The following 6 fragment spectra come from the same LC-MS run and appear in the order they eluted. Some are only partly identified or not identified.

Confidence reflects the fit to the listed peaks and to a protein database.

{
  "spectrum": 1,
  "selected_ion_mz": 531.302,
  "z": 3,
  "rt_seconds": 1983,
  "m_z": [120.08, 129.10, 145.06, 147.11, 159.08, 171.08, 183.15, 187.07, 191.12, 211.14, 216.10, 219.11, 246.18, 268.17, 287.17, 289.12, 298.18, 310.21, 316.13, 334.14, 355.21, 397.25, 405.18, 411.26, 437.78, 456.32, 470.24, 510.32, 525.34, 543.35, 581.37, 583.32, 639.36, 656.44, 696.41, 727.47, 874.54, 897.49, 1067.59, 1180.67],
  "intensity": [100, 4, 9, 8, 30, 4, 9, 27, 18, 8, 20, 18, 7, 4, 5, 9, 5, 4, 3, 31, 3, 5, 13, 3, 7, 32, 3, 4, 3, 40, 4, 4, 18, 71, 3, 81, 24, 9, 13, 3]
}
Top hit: SGAVPLGLSNILDHAK, 0.90
Calculated monoisotopic mass: 1590.8730 Da
Backbone bonds with an ion: 11 of 15
Protein match: Hydroxymethylglutaryl-CoA synthase (MMP1211, Q6LXY3)
Neutral mass: 1590.884 Da
Ions assigned: y1-H2O at 129.10 | b2 at 145.06 | y1 at 147.11 | b3 at 216.10 | y3 at 355.21 | y4 at 470.24 | y5 at 583.32 | y12++ at 639.36 | y6 at 696.41 | y8 at 897.49 | y10 at 1067.59 | y11 at 1180.67

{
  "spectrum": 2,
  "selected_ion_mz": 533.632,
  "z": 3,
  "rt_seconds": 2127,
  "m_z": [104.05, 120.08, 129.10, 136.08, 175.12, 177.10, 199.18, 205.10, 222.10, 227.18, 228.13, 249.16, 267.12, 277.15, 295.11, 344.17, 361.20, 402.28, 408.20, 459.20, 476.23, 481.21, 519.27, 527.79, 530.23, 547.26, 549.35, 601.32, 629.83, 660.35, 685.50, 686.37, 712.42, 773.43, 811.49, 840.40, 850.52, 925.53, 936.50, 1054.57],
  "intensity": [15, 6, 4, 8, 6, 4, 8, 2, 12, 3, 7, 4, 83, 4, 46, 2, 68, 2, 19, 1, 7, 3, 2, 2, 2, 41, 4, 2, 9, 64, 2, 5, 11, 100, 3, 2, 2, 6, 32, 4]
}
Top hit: GGLLGFENVYFVKR, 0.90
Calculated monoisotopic mass: 1597.8617 Da
Backbone bonds with an ion: 10 of 13
Protein match: Conserved hypothetical archaeal protein (MMP0267, Q6M0K3)
Neutral mass: 1597.874 Da
Ions assigned: imm(F) at 120.08 | imm(Y) at 136.08 | y1 at 175.12 | b3 at 228.13 | y3 at 402.28 | y8-NH3++ at 519.27 | y8++ at 527.79 | y4 at 549.35 | y9++ at 601.32 | y10++ at 629.83 | y11++ at 686.37 | y5 at 712.42 | y6 at 811.49 | y7 at 925.53 | y8 at 1054.57

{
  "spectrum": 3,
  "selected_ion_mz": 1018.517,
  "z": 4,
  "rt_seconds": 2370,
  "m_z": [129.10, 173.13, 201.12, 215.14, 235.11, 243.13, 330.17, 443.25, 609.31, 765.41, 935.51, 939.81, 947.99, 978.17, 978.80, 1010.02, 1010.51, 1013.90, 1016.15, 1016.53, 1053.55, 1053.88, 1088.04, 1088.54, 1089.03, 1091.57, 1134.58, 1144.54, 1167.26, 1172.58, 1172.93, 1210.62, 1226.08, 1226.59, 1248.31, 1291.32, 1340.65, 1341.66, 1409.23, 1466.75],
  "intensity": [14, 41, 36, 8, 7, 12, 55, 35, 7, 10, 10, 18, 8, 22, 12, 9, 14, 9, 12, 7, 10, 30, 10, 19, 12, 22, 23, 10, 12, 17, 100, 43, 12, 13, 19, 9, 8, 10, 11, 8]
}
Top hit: SLELIDELNIN(+0.98)GTVREVPNFYNAKEEFGIGVHEAPR, 0.45 / SLELIDELNINGTVREVPN(+0.98)FYNAKEEFGIGVHEAPR, 0.15 / SLELIDELNINGTVREVPNFYN(+0.98)AKEEFGIGVHEAPR, 0.15 / SLELIDELN(+0.98)INGTVREVPNFYNAKEEFGIGVHEAPR, 0.10 / another sequence or form, 0.15
The site of the modification is ambiguous.
Neutral mass: 4070.039 Da
Ions assigned (first sequence): a2 at 173.13 | b2 at 201.12 | b3 at 330.17 | b4 at 443.25 | y5 at 609.31 | y7 at 765.41 | y9 at 935.51 | b9-NH3 at 1010.51 | y19++ at 1088.04 | y19++ M+1 at 1088.54 | y31+++ at 1172.58 | y12 at 1340.65 | y12 M+1 at 1341.66

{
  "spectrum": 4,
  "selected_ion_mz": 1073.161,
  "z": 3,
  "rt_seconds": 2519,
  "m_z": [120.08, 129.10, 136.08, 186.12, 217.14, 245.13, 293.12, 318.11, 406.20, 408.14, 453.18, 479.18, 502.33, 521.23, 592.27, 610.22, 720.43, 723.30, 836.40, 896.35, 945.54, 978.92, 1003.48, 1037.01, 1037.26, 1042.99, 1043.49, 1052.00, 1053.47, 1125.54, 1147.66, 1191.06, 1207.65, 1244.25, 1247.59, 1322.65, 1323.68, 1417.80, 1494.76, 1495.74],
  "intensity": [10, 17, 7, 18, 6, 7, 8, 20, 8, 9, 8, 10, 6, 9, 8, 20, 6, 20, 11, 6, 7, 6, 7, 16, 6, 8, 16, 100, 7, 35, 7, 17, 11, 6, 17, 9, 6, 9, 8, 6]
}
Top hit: MADYEIIMFPGGFSYGDDTGSGNAFANKIK via the M+1 peak, 0.90
Calculated monoisotopic mass: 3215.4580 Da
Backbone bonds with an ion: 11 of 29
Protein match: Phosphoribosylformylglycinamidine synthase subunit PurQ (purQ, Q6M0U0)
Neutral mass: 3216.461 Da (M+1 peak)
Ions assigned: imm(F) at 120.08 | y1-H2O at 129.10 | imm(Y) at 136.08 | internal-IM-CO at 217.14 | internal-IM at 245.13 | internal-YE at 293.12 | b3 at 318.11 | internal-YEI at 406.20 | internal-DYE at 408.14 | internal-ADYE at 479.18 | y4 at 502.33 | internal-DYEI at 521.23 | b5 at 610.22 | y6 at 720.43 | b6 at 723.30 | b7 at 836.40 | y20++ at 1003.48 | y21-H2O++ at 1042.99 | y21-NH3++ at 1043.49 | y21++ at 1052.00 | y22++ at 1125.54 | y23++ at 1191.06 | y12 at 1207.65 | y24++ at 1247.59 | y13 at 1322.65

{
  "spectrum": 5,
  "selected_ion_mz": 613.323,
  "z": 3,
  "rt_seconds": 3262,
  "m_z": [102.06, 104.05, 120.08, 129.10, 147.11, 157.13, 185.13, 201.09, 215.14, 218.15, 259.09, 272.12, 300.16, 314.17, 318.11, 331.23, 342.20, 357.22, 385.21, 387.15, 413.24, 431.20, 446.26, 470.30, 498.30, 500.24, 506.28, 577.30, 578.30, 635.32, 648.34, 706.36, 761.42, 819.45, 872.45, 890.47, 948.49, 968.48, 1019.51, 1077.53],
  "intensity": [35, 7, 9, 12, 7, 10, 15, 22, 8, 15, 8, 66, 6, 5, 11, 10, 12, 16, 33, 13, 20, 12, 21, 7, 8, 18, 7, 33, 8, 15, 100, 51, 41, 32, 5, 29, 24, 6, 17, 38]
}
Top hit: KMFVEALEEIAMDIAK, 0.99
Calculated monoisotopic mass: 1836.9365 Da
Backbone bonds with an ion: 12 of 15
Protein match: Archaeal histone A (HMmA, Q6M085)
Neutral mass: 1836.947 Da
Ions assigned: imm(E) at 102.06 | imm(M) at 104.05 | imm(F) at 120.08 | y1-H2O at 129.10 | y1 at 147.11 | internal-AL-CO at 157.13 | internal-AL at 185.13 | internal-EA at 201.09 | y2 at 218.15 | internal-EE at 259.09 | internal-VEA at 300.16 | internal-EAL at 314.17 | internal-AMD at 318.11 | y3 at 331.23 | internal-VEAL at 413.24 | internal-IAMD at 431.20 | y4 at 446.26 | b4 at 506.28 | y5 at 577.30 | b5 at 635.32 | y6 at 648.34 | b6 at 706.36 | y7 at 761.42 | b7 at 819.45 | y8-H2O at 872.45 | y8 at 890.47 | b8 at 948.49 | y9 at 1019.51 | b9 at 1077.53

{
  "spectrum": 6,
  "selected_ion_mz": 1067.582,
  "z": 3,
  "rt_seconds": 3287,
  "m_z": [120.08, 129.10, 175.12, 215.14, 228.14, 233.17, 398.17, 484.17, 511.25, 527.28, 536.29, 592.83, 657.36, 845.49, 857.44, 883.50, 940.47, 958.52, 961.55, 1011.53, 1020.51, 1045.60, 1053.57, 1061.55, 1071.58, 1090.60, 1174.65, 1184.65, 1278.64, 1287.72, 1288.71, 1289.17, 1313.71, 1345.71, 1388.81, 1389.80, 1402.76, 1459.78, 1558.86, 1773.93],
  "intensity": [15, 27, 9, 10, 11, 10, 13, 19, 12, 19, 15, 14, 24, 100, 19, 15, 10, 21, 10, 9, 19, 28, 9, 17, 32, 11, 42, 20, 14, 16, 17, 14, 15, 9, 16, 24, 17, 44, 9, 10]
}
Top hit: NLGKESDITIIEIGGTVGDIESLPFLEAIR via the M+1 peak, 0.90
Calculated monoisotopic mass: 3198.7024 Da
Backbone bonds with an ion: 14 of 29
Protein match: CTP synthase (pyrG, Q6LYU4)
Neutral mass: 3199.724 Da (M+1 peak)
Ions assigned: imm(F) at 120.08 | y1 at 175.12 | internal-IT at 215.14 | b2 at 228.14 | b10-H2O++ at 527.28 | b10++ at 536.29 | b11++ at 592.83 | b12++ at 657.36 | y7 at 845.49 | b8 at 857.44 | b9-H2O at 940.47 | y9 at 1045.60 | b10-H2O at 1053.57 | parent-NH3+++ at 1061.55 | b10 at 1071.58 | y10 at 1174.65 | b11 at 1184.65 | y11 at 1287.72 | b12 at 1313.71 | y12 at 1402.76 | y13 at 1459.78 | y14 at 1558.86 | y17 at 1773.93

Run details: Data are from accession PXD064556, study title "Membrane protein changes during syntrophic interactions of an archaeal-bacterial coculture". The study's record names Nitratidesulfovibrio vulgaris str. Hildenborough and Methanococcus maripaludis S2. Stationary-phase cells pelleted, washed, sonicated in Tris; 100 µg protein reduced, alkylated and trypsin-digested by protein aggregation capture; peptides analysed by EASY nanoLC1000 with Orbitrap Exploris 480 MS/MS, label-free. Enzyme: trypsin. Setup: Orbitrap Exploris 480, HCD.